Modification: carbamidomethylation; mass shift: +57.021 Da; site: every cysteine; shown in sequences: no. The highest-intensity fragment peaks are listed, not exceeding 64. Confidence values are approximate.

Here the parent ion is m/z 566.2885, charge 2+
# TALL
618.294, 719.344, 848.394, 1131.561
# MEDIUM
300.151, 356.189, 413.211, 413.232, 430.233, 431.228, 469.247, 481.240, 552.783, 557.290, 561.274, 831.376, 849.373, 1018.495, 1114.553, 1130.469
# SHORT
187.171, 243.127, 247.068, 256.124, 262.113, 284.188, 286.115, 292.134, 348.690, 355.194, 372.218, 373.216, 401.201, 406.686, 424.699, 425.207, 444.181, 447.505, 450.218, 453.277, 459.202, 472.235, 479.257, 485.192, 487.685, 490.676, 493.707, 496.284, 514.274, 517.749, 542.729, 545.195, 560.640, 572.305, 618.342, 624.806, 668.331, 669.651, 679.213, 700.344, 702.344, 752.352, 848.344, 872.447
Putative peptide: IGIETGMGPTR 0.99
Elemental formula: C47H82N14O16S
Calculated monoisotopic mass: 1130.5754 Da
Mass error: -11.4 ppm
Neutral mass: 1130.562 Da
Ions assigned: 256.12 (internal GPT), 300.15 (internal GIE), 356.19 (y(3)-NH3+), 373.22 (y(3)+), 401.20 (internal GIET), 413.21 (y(4)-NH3+), 413.23 (b(4)+), 424.70 (y(8)++), 430.23 (y(4)+), 472.24 (y(9)-H2O++), 481.24 (y(9)++), 496.28 (b(5)-H2O+), 514.27 (b(5)+), 557.29 (p-H2O++), 561.27 (y(5)+), 618.29 (y(6)+), 702.34 (b(7)+), 719.34 (y(7)+), 831.38 (y(8)-NH3+), 848.39 (y(8)+), 1018.50 (y(10)+)

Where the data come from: Enzyme used for proteolysis: trypsin.